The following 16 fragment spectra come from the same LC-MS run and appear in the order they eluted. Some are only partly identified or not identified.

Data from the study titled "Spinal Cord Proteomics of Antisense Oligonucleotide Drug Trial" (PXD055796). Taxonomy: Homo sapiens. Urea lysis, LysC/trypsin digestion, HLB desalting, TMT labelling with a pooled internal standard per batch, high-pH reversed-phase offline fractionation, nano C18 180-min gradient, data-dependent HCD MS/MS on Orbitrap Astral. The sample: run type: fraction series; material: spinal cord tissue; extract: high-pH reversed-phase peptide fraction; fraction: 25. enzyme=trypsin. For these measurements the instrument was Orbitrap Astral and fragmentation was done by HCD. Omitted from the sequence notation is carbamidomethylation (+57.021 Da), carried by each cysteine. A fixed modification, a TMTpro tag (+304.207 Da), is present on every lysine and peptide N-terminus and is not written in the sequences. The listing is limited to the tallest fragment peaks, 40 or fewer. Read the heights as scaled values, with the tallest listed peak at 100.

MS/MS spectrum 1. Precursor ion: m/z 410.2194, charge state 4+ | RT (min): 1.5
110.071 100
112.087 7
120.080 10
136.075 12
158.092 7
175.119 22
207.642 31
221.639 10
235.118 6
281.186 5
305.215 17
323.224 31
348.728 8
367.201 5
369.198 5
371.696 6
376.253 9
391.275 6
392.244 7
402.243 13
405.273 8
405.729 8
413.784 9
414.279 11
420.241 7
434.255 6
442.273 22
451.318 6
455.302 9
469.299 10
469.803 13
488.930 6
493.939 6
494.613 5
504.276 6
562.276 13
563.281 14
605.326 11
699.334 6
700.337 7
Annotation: y1 +R (175.12); y4 +ETV (504.28); y5 +T (605.33); y6^2+ +H (371.70); b1 +H (442.27); b1^2+ (221.64); y1-NH3 (158.09); a1 (414.28); Imm-H (110.07); Imm-R-NH3 (112.09); cleaved tag (305.22)
What it could be:
1. HVEEPHTETVR 99%
Bonds covered: 5 of 10

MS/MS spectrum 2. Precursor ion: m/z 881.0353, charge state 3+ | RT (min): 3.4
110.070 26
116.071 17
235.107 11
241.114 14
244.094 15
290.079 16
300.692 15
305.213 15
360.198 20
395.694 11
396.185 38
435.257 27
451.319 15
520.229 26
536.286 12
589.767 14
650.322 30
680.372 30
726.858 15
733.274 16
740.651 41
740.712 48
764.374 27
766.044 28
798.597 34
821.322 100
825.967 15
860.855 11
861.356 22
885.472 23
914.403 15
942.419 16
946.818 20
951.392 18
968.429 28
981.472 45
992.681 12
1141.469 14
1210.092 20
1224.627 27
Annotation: y3 +GQR (360.20); y4 +C (520.23); y7 +GED (821.32); b2 +CA (536.29); b3 +N (650.32); b6 +GTC (968.43); b6-NH3 (951.39); cleaved tag (305.21)
What it could be:
1. CANGTCLCEEGYVGEDCGQR as its M+2 isotope 80%
2. something else 20%

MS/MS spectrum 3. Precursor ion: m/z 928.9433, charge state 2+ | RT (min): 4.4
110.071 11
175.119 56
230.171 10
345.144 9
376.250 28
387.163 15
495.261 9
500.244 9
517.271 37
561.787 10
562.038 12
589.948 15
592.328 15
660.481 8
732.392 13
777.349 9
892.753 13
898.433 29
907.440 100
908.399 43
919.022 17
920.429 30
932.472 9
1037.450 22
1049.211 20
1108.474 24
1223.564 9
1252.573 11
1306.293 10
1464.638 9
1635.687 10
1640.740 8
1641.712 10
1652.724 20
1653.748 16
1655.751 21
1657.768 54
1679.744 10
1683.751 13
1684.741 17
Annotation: y1 +R (175.12); y4 +LND (517.27); y6 +ME (777.35); y7 +M (908.40); y8 +E (1037.45); y9 +A (1108.47); b1 +A (376.25); b3 +SE (592.33); y3-NH3 (387.16); y4-NH3 (500.24)
What it could be:
1. ASERAEMMELNDR as its M+1 isotope 90%
Bonds covered: 8 of 12

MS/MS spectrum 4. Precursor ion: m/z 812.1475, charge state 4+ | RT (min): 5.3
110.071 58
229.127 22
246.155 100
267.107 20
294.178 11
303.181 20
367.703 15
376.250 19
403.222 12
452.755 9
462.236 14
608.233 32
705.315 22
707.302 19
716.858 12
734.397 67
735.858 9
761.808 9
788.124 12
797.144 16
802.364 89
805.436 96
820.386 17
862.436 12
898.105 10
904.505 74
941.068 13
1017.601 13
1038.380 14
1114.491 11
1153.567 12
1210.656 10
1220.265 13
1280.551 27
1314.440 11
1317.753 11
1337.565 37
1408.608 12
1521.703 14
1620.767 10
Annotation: y2 +AR (246.16); y4 +TD (462.24); y6 +QD (705.32); y7 +P (802.36); y11 (1280.55); y12 +G (1337.57); y13 +A (1408.61); y14 +L (1521.70); y15 +V (1620.77); y20^2+ (1114.49); b1 +A (376.25); b5 (734.40); b6 +A (805.44); b7 +V (904.51); b8 +I (1017.60); b14^2+ (862.44); b20^2+ (1153.57); y2-NH3 (229.13); int. HE (267.11); int. PEN(+0.98)HE (608.23); int. PEN(+0.98)HEV (707.30); Imm-H (110.07)
What it could be:
1. AGTAEAVIPEN(+0.98)HEVLAGPDEHPQDTDAR as its M+1 isotope 90%
Bonds covered: 15 of 27

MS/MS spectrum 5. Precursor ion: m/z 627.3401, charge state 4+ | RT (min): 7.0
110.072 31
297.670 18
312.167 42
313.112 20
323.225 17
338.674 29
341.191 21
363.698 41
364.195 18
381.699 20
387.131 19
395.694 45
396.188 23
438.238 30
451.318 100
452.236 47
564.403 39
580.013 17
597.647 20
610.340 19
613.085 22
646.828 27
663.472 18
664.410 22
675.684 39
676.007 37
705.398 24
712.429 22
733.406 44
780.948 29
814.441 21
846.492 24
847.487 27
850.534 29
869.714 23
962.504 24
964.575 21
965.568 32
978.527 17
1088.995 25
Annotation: y1 +K (451.32); y3 +FN (712.43); y5 +EH (978.53); y7^2+ +IQ (610.34); b3^2+ +HSM(+15.99) (338.67); b4^2+ +N (395.69); b5^2+ +I (452.24); Imm-H (110.07)
What it could be:
1. HSM(+15.99)NILN(+0.98)RIQEHFNK 75%
2. HSM(+15.99)NILNRIQ(+0.98)EHFNK 10%
3. something else 15%

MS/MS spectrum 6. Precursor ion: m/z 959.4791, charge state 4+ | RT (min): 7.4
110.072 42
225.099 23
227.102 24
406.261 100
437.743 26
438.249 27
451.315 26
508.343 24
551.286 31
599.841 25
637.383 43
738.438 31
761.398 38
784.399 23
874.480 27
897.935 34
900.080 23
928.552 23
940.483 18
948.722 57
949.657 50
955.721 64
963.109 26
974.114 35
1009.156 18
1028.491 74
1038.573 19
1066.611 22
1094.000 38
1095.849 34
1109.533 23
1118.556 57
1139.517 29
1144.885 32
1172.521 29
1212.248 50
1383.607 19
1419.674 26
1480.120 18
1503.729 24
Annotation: y1 +K (451.32); y2 +G (508.34); y3 +E (637.38); y4 +T (738.44); y7 +SIQ (1066.61); b1 +T (406.26); b4 +PEE (761.40); b5 +L (874.48); b7 +ED (1118.56); b10 +VSD (1419.67); Imm-H (110.07)
What it could be:
1. TPEELEDVSDLEEEHEVRSHTSIQTEGK as its M+3 isotope 85%
2. TPEELEDVSDLEEEHEVRSHTSIQ(+0.98)TEGK as its M+2 isotope 5%
Either deamidation, or the instrument picked a heavier isotope.
Bonds covered: 10 of 27

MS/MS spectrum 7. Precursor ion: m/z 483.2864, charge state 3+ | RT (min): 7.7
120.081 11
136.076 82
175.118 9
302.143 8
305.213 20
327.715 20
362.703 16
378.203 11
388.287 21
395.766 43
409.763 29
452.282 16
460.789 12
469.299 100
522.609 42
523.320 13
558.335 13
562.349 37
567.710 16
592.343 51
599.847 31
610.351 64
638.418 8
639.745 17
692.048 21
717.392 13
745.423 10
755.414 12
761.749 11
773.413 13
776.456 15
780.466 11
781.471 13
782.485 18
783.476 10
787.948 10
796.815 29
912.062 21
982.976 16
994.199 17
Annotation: none made
What it could be: unassigned

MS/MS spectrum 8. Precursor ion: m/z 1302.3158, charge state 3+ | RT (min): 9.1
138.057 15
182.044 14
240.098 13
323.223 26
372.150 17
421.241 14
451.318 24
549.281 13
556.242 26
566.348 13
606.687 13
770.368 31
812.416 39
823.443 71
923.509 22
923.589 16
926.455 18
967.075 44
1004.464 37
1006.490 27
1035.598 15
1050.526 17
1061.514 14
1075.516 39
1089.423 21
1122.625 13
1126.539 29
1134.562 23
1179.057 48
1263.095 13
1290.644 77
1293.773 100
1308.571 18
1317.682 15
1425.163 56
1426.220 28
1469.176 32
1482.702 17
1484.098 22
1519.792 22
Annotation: y1 +K (451.32); y2 +D (566.35); y4 +QE (823.44); y6 +LV (1035.60); y7 +S (1122.63); b2 +DE (549.28); b17^2+ (1134.56); b19^2+ +QE (1263.10); y17-H2O^2+ (1179.06); b16-NH3^2+ (1075.52); b23-H2O^2+ (1482.70); int. EQN (372.15)
What it could be:
1. DEALEQNIQALEENHQTQEQESLVQEDK as its M+1 isotope 90%
Bonds covered: 8 of 27

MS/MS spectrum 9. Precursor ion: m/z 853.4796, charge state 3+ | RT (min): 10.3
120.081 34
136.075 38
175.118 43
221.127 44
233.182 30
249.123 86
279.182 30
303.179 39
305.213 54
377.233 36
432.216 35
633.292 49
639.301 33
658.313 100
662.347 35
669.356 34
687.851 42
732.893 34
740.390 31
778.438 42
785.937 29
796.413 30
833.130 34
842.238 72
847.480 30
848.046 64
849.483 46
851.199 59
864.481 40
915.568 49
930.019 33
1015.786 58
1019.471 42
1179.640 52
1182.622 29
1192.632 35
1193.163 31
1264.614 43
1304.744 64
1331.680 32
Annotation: y1 +R (175.12); y2 +Q (303.18); y3 +E (432.22); y5 +PE (658.31); y8 +TLK (1304.74); b4 (778.44); b5 +A (849.48); b9-NH3^2+ (669.36); precursor-NH3^3+ (847.48); Imm-F (120.08); cleaved tag (305.21)
What it could be:
1. SWSLATFRTLKPEEQR as its M+1 isotope 80%
2. something else 20%

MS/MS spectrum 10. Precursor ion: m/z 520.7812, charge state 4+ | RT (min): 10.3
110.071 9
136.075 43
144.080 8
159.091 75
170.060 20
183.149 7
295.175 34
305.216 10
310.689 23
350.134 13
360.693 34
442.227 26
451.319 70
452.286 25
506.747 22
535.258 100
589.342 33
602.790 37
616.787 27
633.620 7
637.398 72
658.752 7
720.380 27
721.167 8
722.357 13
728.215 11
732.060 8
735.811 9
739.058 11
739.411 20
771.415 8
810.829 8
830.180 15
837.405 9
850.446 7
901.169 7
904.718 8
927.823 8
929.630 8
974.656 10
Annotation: y1 +K (451.32); y2 +W (637.40); b1 +F (452.29); b2 +H (589.34); b2^2+ (295.18); b3 +M (720.38); b3^2+ (360.69); b4^2+ +Y (442.23); b5^2+ +E (506.75); b6^2+ +G (535.26); b7^2+ +Y (616.79); y2-NH3^2+ (310.69); int. YEG (350.13); Imm-H (110.07); Imm-Y (136.08); Imm-W (159.09); cleaved tag (305.22)
What it could be:
1. FHMYEGYPLWK as its M+1 isotope 99%
Bonds covered: 9 of 10

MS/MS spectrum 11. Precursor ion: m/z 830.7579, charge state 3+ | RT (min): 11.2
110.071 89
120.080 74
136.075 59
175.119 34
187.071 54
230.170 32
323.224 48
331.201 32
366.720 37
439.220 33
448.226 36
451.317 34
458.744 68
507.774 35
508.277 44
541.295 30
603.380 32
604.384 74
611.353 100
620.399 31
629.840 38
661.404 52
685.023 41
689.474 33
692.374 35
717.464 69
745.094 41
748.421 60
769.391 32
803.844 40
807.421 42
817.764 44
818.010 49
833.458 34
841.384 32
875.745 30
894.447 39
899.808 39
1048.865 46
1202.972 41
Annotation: y1 +K (451.32); y2 +C (611.35); y3 +H (748.42); y6^2+ +GLY (541.30); b3 +GLW (661.40); y4-NH3 (894.45); Imm-H (110.07); Imm-Y (136.08)
What it could be:
1. GLWADCVMATGLYHCK 55%
2. something else 45%

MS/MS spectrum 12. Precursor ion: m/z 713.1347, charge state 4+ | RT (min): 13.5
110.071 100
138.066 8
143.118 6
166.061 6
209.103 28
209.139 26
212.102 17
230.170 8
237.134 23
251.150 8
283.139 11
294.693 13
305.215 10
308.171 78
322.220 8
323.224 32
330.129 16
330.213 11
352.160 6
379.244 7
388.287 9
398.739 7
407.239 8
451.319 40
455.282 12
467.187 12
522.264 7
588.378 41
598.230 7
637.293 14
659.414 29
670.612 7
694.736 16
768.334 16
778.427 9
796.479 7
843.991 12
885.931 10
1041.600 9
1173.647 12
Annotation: y1 +K (451.32); y2 +H (588.38); y2^2+ (294.69); y3 +A (659.41); y3^2+ (330.21); y4 +H (796.48); y4^2+ (398.74); y5^2+ +L (455.28); int. PNA (283.14); int. AHV (308.17); int. VDD (330.13); int. HVD (352.16); int. HVDD (467.19); Imm-H (110.07); cleaved tag (305.22)
What it could be:
1. VAHVDDMPNALSALSDLHAHK 85%
2. something else 15%
Bonds covered: 5 of 20

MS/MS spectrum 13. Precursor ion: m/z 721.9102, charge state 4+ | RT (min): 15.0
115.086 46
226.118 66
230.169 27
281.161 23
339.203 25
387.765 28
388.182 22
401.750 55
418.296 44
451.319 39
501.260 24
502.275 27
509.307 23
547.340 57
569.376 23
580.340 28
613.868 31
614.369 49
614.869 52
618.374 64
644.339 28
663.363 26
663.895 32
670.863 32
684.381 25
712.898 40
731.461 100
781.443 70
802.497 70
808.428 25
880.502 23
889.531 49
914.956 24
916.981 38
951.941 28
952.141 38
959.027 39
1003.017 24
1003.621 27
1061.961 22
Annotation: y1 +K (451.32); y4 +DQS (781.44); y5 +V (880.50); b1 +L (418.30); b2 +E (547.34); b3 +A (618.37); b4 +L (731.46); b5 +A (802.50); b6 +S (889.53); int. PQI (339.20); int. TSQA (388.18); int. PQIVA (509.31); int. PQIVAA (580.34)
What it could be:
1. LEALASPQIVAAFTSQAVDQSK as its M+2 isotope 90%
Bonds covered: 9 of 21

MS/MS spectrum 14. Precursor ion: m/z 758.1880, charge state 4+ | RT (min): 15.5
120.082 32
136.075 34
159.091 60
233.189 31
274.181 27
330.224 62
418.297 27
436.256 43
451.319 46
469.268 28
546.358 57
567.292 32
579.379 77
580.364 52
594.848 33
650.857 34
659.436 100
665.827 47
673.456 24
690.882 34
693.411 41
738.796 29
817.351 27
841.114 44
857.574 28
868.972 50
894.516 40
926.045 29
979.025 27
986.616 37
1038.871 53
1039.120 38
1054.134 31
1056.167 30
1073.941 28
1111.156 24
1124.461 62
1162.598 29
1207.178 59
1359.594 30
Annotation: y1 +K (451.32); y2 +E (580.36); y4 +QW (894.52); b1 +L (418.30); b2 +Q (546.36); b3 +L (659.44); b5 +VV (857.57); b6 +E (986.62); b16^2+ (1039.12); Imm-W (159.09)
What it could be:
1. LQLVVEN(+0.98)SAQRVIHLAGQWEK as its M+2 isotope 65%
2. LQLVVENSAQ(+0.98)RVIHLAGQWEK as its M+2 isotope 15%
3. something else 20%

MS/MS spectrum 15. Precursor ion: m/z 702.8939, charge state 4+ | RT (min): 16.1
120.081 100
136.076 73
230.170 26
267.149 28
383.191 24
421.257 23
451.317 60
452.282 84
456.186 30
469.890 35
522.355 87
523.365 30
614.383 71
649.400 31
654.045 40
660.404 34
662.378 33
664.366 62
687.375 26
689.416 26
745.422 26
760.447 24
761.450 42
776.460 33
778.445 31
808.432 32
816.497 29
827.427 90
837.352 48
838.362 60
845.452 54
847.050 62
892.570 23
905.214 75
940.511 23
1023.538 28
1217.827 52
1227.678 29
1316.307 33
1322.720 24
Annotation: y1 +K (451.32); y2 +Y (614.38); y3 +F (761.45); b1 +F (452.28); b3 +PD (664.37); b4 +Y (827.43); b5 +L (940.51); b6-H2O (1023.54); int. PIGD (383.19); Imm-F (120.08); Imm-Y (136.08)
What it could be:
1. FPDYLTVSPPIGDLQVFYK as its M+1 isotope 90%
Bonds covered: 7 of 18

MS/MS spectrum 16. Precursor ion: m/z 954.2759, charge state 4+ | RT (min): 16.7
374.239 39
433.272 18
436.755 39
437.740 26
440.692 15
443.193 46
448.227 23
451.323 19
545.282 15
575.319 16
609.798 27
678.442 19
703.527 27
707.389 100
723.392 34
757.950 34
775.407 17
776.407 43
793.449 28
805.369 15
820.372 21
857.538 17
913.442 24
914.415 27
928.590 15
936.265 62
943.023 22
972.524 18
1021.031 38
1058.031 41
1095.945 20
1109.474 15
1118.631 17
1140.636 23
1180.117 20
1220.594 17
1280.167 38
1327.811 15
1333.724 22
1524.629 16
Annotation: y1 +K (451.32); y3 +VQ (678.44); y5 +IH (928.59); y10^2+ (757.95); y11^2+ +A (793.45); b1 +Q (433.27); b4 +DLD (776.41); b6 +PV (972.52); b20^2+ (1280.17); y17-NH3^2+ (1140.64); int. DPVM (443.19)
What it could be:
1. QDLDPVMDLLALYQGHLANFPDIIHVQK as its M+2 isotope 90%
Bonds covered: 9 of 27